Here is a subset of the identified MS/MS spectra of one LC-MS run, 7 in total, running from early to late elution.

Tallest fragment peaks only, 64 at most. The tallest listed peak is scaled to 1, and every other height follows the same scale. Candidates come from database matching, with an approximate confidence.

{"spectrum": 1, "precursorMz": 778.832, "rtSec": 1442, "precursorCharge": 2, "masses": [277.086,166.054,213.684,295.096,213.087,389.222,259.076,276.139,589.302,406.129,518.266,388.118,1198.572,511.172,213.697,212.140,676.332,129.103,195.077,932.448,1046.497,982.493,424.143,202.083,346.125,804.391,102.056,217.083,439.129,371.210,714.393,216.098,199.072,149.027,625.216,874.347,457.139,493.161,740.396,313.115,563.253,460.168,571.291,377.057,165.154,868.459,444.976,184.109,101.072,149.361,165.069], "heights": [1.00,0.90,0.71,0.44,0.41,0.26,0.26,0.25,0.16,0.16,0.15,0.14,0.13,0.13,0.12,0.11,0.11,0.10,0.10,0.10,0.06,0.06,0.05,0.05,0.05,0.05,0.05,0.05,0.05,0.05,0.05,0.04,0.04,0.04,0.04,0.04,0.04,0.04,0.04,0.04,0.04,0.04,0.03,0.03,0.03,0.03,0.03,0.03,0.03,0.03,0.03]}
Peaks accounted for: Imm-Q = 101.07; Imm-E = 102.06; y1 = 166.05; internal-SE-H2O = 199.07; internal-NS = 202.08; b2-CH4SO = 212.14; internal-SQ = 216.10; internal-SE = 217.08; b2 = 276.14; y2-H2O = 277.09; y2 = 295.10; internal-SEE = 346.13; b3-H2O = 371.21; b3 = 389.22; y3-H2O = 406.13; y3 = 424.14; internal-NSEE = 460.17; y4-H2O = 493.16; y4 = 511.17; b4 = 518.27; b5-H2O = 571.29; b5 = 589.30; y5 = 625.22; b6 = 676.33; b7-CH4SO = 740.40; b7 = 804.39; b8-CH4SO = 868.46; b8 = 932.45; b9-CH4SO = 982.49; b9 = 1046.50; b11-CH4SO = 1198.57
Proposed sequence: M[Oxidation]KLEASQQNSEEM[Oxidation] (confidence 99%)
Bond coverage: 11 of 12

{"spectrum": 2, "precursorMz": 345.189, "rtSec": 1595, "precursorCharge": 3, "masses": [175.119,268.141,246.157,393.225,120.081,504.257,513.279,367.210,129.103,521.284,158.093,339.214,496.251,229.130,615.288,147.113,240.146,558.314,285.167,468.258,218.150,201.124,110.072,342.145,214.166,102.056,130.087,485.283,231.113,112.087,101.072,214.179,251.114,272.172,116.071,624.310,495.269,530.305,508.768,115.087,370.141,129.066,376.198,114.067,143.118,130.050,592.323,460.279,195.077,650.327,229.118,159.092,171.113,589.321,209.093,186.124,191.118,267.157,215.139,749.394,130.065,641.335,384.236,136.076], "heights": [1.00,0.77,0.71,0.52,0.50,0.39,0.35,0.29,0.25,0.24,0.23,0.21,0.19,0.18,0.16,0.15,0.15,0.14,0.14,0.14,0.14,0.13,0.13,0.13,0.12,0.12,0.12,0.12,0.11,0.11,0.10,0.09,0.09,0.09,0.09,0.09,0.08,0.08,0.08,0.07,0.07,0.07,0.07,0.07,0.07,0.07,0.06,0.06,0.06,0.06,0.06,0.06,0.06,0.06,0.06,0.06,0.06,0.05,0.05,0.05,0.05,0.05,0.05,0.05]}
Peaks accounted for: a1 = 101.07; Imm-E = 102.06; Imm-R-NH3 = 112.09; Imm-F = 120.08; y1-NH3 = 158.09; y1 = 175.12; internal-VE-CO = 201.12; internal-VE = 229.12; y2-NH3 = 229.13; y2 = 246.16; b2-H2O = 267.16; b2-NH3 = 268.14; b2 = 285.17; b3-NH3 = 367.21; y3-NH3 = 376.20; b3 = 384.24; y3 = 393.23; a4 = 485.28; b4-H2O = 495.27; b4-NH3 = 496.25; y4-NH3 = 504.26; b4 = 513.28; y4 = 521.28; b5-NH3 = 624.31; b5 = 641.34; y5 = 650.33; y6 = 749.39
Proposed sequence: QRVEQFAR (confidence 99%)
Bond coverage: 6 of 7

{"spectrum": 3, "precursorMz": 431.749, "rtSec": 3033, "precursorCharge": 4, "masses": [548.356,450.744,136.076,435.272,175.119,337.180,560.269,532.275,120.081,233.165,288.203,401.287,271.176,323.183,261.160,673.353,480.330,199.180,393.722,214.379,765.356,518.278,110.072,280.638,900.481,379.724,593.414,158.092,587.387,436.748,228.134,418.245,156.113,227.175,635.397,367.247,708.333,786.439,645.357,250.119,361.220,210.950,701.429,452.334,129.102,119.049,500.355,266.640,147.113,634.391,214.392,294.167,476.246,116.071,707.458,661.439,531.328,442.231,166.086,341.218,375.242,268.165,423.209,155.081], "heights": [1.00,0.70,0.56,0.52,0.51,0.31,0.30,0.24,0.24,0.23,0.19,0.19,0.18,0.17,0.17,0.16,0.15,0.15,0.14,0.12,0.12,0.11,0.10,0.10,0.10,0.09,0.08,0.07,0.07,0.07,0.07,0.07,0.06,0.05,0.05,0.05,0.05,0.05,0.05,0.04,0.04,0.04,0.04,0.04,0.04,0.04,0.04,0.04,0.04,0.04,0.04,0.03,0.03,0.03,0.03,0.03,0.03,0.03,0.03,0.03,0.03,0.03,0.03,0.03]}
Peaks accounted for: Imm-H = 110.07; Imm-F = 120.08; Imm-Y = 136.08; y1-NH3 = 158.09; y1 = 175.12; internal-LI-CO = 199.18; internal-LI = 227.18; internal-IN = 228.13; internal-IF-CO = 233.17; internal-IF = 261.16; y2-NH3 = 271.18; b4 2+ = 280.64; y2 = 288.20; b2 = 294.17; b5 2+ = 337.18; internal-LIN = 341.22; b6 2+ = 393.72; y3-NH3 = 418.25; b3 = 423.21; y3 = 435.27; b7-NH3 2+ = 442.23; b7 2+ = 450.74; y4-NH3 = 531.33; b8 2+ = 532.28; y4 = 548.36; b4 = 560.27; b10 2+ = 645.36; y5 = 661.44; b5 = 673.35; b6 = 786.44; b7 = 900.48
Proposed sequence: HREHLINYIIFLR (confidence 99%)
Bond coverage: 11 of 12

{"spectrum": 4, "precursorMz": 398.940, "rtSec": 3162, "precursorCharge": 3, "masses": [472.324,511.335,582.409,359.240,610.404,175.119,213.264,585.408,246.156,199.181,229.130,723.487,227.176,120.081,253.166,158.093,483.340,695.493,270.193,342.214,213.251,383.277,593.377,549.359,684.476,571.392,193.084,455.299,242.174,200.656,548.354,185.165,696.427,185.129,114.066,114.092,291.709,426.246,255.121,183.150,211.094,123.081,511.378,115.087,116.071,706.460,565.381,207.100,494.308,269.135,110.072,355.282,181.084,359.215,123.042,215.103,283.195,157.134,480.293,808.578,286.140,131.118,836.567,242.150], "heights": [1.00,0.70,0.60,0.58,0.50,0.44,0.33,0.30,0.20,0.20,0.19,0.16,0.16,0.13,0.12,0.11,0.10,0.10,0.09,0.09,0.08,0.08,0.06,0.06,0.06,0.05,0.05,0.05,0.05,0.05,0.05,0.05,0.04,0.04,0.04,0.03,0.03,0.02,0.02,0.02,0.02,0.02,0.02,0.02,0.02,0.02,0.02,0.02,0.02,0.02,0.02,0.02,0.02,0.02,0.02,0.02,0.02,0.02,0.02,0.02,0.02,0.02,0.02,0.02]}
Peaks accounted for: internal-LA-CO = 157.13; y1-NH3 = 158.09; y1 = 175.12; internal-LA = 185.13; internal-LL-CO = 199.18; internal-LL = 227.18; y2-NH3 = 229.13; internal-LQ = 242.15; y2 = 246.16; b2-NH3 = 253.17; b2 = 270.19; y3-NH3 = 342.21; a3 = 355.28; y3 = 359.24; b3 = 383.28; y4-NH3 = 455.30; y4 = 472.32; a4 = 483.34; b4-NH3 = 494.31; b4 = 511.34; a5 = 582.41; y5 = 585.41; b5-NH3 = 593.38; b5 = 610.40; y6 = 684.48; a6 = 695.49; b6-NH3 = 706.46; b6 = 723.49; a7 = 808.58; b7 = 836.57
Proposed sequence: LRLQVLLLAR (confidence 99%)
Bond coverage: 8 of 9

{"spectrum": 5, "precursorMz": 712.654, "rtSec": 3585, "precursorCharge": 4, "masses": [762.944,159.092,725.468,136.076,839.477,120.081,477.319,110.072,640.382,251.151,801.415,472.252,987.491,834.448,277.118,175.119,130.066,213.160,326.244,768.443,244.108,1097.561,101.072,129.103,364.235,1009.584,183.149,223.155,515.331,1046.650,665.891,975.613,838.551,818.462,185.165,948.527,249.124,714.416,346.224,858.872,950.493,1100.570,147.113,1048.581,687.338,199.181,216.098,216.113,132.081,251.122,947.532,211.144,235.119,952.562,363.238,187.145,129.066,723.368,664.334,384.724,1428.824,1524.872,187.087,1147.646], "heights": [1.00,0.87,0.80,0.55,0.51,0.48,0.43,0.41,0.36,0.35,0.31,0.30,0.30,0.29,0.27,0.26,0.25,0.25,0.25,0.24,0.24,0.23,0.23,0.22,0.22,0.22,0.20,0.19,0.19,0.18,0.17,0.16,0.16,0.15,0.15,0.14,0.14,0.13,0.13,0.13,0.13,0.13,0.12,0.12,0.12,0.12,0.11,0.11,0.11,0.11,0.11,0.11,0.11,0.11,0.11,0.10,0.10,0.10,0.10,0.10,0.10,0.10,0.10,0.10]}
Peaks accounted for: Imm-Q = 101.07; Imm-H = 110.07; Imm-F = 120.08; Imm-Y = 136.08; Imm-W = 159.09; y1 = 175.12; internal-LP-CO = 183.15; internal-LP = 211.14; internal-GW-CO = 216.11; a2 = 223.16; internal-PH = 235.12; internal-GW = 244.11; b2 = 251.15; b3-H2O = 346.22; y6 2+ = 363.24; b3 = 364.24; b6 2+ = 384.72; b4 = 477.32; y4 = 515.33; b5 = 640.38; y11 2+ = 665.89; internal-PPHFAH = 687.34; y12 2+ = 714.42; y6 = 725.47; y13 2+ = 762.94; b6 = 768.44; y14-NH3 2+ = 818.46; y7 = 838.55; b7 = 839.48; y16 2+ = 948.53; b8 = 952.56; y8 = 975.61; b9 = 1009.58; y9 = 1046.65; y13 = 1524.87
Proposed sequence: HLLLYQALGWQPPHFAHLPLLLNR (confidence 99%)
Bond coverage: 17 of 23

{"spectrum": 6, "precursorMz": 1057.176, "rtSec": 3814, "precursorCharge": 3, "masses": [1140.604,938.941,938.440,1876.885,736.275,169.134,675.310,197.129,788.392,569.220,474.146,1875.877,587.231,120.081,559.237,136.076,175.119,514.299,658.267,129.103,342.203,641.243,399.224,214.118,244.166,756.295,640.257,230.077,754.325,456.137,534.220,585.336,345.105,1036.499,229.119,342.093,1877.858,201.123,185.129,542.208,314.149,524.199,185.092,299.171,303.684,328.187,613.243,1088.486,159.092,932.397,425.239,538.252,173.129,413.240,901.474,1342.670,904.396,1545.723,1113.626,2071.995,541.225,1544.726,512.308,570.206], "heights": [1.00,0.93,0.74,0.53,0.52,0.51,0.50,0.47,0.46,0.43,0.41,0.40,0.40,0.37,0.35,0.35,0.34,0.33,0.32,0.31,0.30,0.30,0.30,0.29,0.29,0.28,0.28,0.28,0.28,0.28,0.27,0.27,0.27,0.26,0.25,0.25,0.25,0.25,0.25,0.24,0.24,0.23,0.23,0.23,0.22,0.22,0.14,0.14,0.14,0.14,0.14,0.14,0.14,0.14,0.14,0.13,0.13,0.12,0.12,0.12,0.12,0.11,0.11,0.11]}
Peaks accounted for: Imm-F = 120.08; y1-H2O = 129.10; internal-NIA = 299.17; internal-IDV = 328.19; b3-H2O = 342.09; internal-IID = 342.20; internal-DDN = 345.11; internal-AIID = 413.24; internal-IDVP = 425.24; b4-H2O = 456.14; b4 = 474.15; internal-PSFSD = 534.22; y4 = 538.25; a5 = 559.24; b5-H2O = 569.22; b5-NH3 = 570.21; b5 = 587.23; b6-H2O = 640.26; b6-NH3 = 641.24; b6 = 658.27; y5 = 675.31; b7-NH3 = 754.33; y6 = 788.39; y7 = 901.47; y17 2+ = 938.44; y17 2+ 13C = 938.94; y19 2+ = 1036.50; y10 = 1140.60; y12 = 1342.67; y14 = 1544.73; y14 13C = 1545.72; y17 = 1875.88; y17 13C = 1876.89; y19 = 2072.00
Proposed sequence: EDDNIAIIDVPVPSFSDSDPAAIIHDFEK (confidence 90%)
Bond coverage: 12 of 28

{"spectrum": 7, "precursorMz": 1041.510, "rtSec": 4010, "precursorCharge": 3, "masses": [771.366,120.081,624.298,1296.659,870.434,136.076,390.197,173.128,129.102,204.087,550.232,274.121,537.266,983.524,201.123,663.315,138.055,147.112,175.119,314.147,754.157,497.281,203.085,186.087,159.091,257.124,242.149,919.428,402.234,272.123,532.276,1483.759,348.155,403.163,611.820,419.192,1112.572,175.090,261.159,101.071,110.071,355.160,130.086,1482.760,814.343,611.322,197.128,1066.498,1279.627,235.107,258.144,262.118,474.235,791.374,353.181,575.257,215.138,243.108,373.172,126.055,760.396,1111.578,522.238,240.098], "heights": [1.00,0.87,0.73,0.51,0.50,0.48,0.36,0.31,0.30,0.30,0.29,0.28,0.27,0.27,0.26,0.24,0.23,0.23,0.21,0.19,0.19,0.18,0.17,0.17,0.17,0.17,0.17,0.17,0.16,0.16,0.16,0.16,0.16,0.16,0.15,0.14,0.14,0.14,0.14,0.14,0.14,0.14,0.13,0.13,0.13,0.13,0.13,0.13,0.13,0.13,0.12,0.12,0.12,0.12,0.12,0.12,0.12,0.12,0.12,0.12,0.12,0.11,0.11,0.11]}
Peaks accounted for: Imm-Q = 101.07; Imm-F = 120.08; y1-H2O = 129.10; y1-NH3 = 130.09; y1 = 147.11; a2 = 175.09; internal-GQ = 186.09; b2 = 203.09; internal-FS = 235.11; internal-IQ = 242.15; internal-NQ = 243.11; internal-QQ = 257.12; y2-H2O = 258.14; internal-FI = 261.16; internal-FN = 262.12; internal-AAE = 272.12; b3 = 274.12; internal-NQA = 314.15; internal-AEF = 348.16; y3-NH3 = 373.17; y3 = 390.20; b4 = 403.16; internal-AAEF = 419.19; a5 = 522.24; y4 = 537.27; b5 = 550.23; y10-H2O 2+ = 611.32; y10-H2O 2+ 13C = 611.82; y5 = 624.30; b6 = 663.32; y6 = 771.37; b7 = 791.37; y7 = 870.43; b8 = 919.43; y8 = 983.52; b9 = 1066.50; y9 = 1111.58; y9 13C = 1112.57; y11-NH3 = 1279.63; y11 = 1296.66; y13 = 1482.76; y13 13C = 1483.76
Proposed sequence: MAAEFIQQFNNQAFSVGQQLVFSFNEK (confidence 99%)
Bond coverage: 18 of 26

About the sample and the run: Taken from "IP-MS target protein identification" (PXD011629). Antibody cross-linked to CNBr-activated Sepharose 4B, pull-down from membrane or nuclear extracts; target band excised from Coomassie-stained SDS-PAGE, in-gel digested; LC-MS/MS on Q Exactive or LTQ Orbitrap Velos. Conditions of this sample: material: SDS-PAGE gel band of immunoprecipitate; treatment: immunoprecipitation with monoclonal antibody; extract: antibody pull-down, in-gel digest. Digest: trypsin. These are HCD spectra.